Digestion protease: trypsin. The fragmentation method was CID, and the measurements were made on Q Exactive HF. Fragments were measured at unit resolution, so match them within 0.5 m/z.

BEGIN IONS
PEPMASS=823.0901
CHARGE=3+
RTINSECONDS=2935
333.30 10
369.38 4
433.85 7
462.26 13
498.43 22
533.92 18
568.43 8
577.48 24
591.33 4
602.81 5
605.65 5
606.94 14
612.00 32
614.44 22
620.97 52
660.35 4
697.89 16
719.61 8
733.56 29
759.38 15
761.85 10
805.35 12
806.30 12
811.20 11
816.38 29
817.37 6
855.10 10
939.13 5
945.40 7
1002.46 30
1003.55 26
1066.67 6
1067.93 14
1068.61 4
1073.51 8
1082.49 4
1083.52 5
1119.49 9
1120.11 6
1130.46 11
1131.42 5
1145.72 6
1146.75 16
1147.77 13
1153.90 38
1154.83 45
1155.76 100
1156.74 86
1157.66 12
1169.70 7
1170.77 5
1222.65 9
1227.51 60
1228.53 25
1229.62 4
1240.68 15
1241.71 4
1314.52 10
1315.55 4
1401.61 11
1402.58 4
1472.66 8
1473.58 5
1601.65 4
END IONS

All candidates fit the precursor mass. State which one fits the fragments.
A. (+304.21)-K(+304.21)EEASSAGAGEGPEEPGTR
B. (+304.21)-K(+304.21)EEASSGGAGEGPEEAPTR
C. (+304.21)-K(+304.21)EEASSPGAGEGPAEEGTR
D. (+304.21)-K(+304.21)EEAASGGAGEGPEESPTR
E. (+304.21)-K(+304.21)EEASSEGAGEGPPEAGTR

Best fit: C

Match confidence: firm, 99%
Assigned peaks:
* 333.30 = y3
* 462.26 = y4
* 591.33 = y5
* 759.38 = y7
* 816.38 = y8
* 945.40 = y9
* 1002.46 = y10
* 1073.51 = y11
* 1130.46 = y12
* 1227.51 = y13
* 614.44 = y13(2+)
* 1314.52 = y14
* 1401.61 = y15
* 1472.66 = y16
* 1601.65 = y17
* 369.38 = b1(2+)
* 433.85 = b2(2+)
* 498.43 = b3(2+)
* 1066.67 = b4
* 533.92 = b4(2+)
* 577.48 = b5(2+)
* 1240.68 = b6
* 620.97 = b6(2+)
* 697.89 = b8(2+)
* 733.56 = b9(2+)
* 761.85 = b10(2+)
* 855.10 = b12(2+)
* 939.13 = b14(2+)
* 1067.93 = b16(2+)
* 1222.65 = b6-H2O
* 612.00 = b6-H2O(2+)
* 817.37 = y8 isotope
* 1131.42 = y12 isotope
* 1228.53 = y13 isotope
* 1241.71 = b6 isotope
* 1315.55 = y14 isotope
* 1402.58 = y15 isotope
* 1473.58 = y16 isotope